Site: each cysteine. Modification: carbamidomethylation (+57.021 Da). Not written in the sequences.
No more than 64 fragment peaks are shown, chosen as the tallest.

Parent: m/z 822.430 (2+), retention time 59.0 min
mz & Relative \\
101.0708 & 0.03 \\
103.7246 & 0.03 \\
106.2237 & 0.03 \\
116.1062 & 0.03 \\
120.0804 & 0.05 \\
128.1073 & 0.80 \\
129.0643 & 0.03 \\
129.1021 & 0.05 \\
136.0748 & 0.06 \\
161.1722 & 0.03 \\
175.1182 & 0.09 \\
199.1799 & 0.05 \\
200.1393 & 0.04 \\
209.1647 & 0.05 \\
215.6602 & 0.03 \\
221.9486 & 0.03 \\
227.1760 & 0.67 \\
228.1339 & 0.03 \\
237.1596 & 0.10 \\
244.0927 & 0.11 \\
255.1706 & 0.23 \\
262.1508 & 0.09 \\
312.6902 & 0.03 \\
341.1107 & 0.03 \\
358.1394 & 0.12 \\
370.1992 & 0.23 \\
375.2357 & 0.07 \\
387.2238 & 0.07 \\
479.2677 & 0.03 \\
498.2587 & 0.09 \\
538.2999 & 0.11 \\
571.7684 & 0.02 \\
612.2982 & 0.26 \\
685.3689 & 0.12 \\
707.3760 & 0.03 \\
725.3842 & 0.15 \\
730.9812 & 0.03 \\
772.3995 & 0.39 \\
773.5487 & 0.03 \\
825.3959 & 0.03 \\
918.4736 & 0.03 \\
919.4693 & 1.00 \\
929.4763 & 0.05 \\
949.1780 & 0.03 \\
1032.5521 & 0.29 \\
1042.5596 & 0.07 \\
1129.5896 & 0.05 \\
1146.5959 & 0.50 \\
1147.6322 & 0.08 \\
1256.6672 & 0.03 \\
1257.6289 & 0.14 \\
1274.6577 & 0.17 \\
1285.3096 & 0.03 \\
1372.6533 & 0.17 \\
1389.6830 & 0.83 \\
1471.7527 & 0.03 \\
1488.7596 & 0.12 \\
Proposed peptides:
  (+42.01)-LVDQNIFSFYLSR	high, 99%
Backbone bonds with an ion: 12 of 12; Protein: Cathepsin D (CTSD, P07339); Position in protein: 223-235; Organism: Homo sapiens; Order taken from the database: none
Fragment annotation:
919.4693 y7
1389.6830 y11
128.1073 a1
227.1760 a2
1146.5959 y9
772.3995 y6
1032.5521 y8
612.2982 b5
370.1992 b3
255.1706 b2
1372.6533 y11-NH3
1274.6577 y10
725.3842 b6
1257.6289 y10-NH3
1488.7596 y12
685.3689 y5
358.1394 internal DQN
538.2999 y4
244.0927 internal DQ
237.1596 b2-H2O
262.1508 y2
498.2587 b4
175.1182 y1
375.2357 y3
136.0748 imm. Y
120.0804 imm. F
200.1393 internal NI-CO
707.3760 b6-H2O
101.0708 imm. Q
228.1339 internal NI

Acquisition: Organism of origin: Homo sapiens. Enzyme: trypsin. Ion dissociation was performed by HCD.